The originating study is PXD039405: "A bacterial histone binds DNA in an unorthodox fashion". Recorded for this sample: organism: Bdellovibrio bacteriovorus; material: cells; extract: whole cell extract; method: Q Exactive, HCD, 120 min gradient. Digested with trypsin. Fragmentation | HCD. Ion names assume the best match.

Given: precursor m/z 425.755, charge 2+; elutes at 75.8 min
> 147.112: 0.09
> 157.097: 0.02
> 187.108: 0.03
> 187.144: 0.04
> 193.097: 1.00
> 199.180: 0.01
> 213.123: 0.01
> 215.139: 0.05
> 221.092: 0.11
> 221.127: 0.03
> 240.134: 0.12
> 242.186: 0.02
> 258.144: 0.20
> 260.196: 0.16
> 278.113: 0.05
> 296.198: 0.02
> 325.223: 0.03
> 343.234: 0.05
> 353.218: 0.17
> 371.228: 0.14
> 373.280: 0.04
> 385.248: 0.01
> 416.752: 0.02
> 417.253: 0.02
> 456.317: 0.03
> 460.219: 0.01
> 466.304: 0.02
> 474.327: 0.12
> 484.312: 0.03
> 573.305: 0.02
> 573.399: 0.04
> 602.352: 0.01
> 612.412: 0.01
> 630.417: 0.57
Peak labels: 147.112: y1+ +K; 260.196: y2+ +I; 373.280: y3+ +I; 474.327: y4+ +T; 573.399: y5+ +V; 630.417: y6+ +G; 221.092: b2+ +GY; 278.113: b3+ +G; 242.186: y2-H2O+; 456.317: y4-H2O+; 612.412: y6-H2O+; 460.219: b5-H2O+; 573.305: b6-H2O+; 193.097: a2+; 416.752: precursor-H2O++; 157.097: int. GV; 187.144: int. TI-CO; 215.139: int. TI; 240.134: int. GVT-H2O; 258.144: int. GVT; 371.228: int. GVTI
Match: GYGVTIIK - 0.99
PTMs: none
Molecular formula: C40H67N9O11
Calculated monoisotopic mass: 849.4960 Da
Explained intensity: 86%
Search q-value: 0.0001
Protein: Dihydrolipoyl dehydrogenase (B9G79_14605, A0A1Z3NB53)
Location: 105-112
Protein's organism: Bdellovibrio bacteriovorus